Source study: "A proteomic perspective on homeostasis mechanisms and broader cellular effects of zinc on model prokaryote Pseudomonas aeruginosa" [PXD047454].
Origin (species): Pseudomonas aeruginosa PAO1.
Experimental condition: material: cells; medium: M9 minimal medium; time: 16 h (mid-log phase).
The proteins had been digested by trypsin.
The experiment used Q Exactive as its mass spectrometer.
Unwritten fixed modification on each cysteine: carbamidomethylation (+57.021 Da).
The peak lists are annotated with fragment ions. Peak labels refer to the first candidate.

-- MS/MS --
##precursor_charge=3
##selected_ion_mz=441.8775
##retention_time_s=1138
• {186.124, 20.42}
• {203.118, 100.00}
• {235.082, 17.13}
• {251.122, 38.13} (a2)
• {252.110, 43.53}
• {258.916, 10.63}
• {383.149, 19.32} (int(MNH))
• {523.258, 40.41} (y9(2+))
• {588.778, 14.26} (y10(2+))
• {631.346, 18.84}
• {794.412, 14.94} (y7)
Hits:
1) FMNHVM[Oxidation]ESGKK	90%
Mods: oxidation on M6; Elemental formula: C56H90N16O17S2; Mass error: -0.3 ppm; Intensity explained: 38%; Cleavages seen: 3 of 10; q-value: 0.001; From protein: Small ribosomal subunit protein uS7 (rpsG, Q9HWD1); Measured neutral mass: 1322.611 Da; Order not fixed by the main ion series: N3-H4, V5-K11